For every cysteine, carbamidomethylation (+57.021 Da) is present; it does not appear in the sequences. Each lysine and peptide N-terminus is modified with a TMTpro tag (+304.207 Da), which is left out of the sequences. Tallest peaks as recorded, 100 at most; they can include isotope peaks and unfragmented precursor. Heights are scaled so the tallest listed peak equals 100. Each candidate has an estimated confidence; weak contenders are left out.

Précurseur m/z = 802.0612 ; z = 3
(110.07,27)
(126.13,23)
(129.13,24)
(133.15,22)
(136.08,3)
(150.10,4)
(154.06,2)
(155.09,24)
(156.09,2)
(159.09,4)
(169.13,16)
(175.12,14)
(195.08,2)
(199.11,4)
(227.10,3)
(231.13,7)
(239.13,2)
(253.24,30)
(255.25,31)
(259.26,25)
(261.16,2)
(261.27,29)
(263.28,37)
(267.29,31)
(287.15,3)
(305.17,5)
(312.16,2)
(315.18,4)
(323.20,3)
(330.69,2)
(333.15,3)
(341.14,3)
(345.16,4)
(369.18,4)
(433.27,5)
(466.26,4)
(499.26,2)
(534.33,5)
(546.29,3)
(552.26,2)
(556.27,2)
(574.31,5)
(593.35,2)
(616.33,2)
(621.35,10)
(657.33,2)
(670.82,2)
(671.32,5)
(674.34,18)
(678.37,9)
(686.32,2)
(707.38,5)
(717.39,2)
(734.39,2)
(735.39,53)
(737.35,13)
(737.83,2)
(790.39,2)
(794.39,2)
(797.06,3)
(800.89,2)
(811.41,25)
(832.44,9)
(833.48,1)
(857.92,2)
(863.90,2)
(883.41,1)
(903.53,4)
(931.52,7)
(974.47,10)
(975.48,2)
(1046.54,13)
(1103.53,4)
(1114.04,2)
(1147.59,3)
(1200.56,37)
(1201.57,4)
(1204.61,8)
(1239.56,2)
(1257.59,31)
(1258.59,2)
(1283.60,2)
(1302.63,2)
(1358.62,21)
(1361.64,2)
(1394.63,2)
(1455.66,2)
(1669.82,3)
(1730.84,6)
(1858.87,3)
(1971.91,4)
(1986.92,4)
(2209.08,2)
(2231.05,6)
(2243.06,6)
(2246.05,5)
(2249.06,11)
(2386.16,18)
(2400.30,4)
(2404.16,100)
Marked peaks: y1+ 175.12, y4+ 546.29, y5+ 674.34, y6+ 811.41, y7+ 974.47, y8+ 1103.53, y8++ 552.26, y9+ 1200.56, y10+ 1257.59, y11+ 1358.62, y12++ 737.35, y15++ 863.90, y18+ 1971.91, b1+ 433.27, b2+ 534.33, b3+ 621.35, b4+ 678.37, b5+ 735.39, b6+ 832.44, b7+ 931.52, b8+ 1046.54, b9+ 1147.59, b10+ 1204.61, b14+ 1730.84, b15+ 1858.87, y5-NH3+ 657.33, y6-NH3+ 794.39, y10-H2O+ 1239.56, y11-H2O++ 670.82, y11-NH3++ 671.32, y12-H2O+ 1455.66, y16-H2O++ 883.41, b5-H2O+ 717.39, a3+ 593.35, precursor+ 2404.16, int(PE-CO) 199.11, int(PE) 227.10, int(PVD) 312.16, int(GPVD) 369.18, imm(H) 110.07, imm(Y) 136.08, reporter 126.13, reporter 129.13, reporter 133.15, y7+ isotope 975.48, y9+ isotope 1201.57, y10+ isotope 1258.59
Candidate: QTSGGPVDTGPEYHQELER [very strong]
Mods: only the fixed ones | Formula: C96[13C]7H159N27[15N]2O37 | Mass error: -0.4 ppm | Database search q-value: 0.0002 | Residues the ladder does not order: E16-E18

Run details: Organism: Cricetulus griseus. Experimental condition: run type: fraction series; strain: CHO-K1 GS; material: cells; extract: tryptic peptides, high pH reversed-phase fraction; fraction: fraction 2. Proteolysis was carried out with trypsin. The spectra were recorded on timsTOF Pro.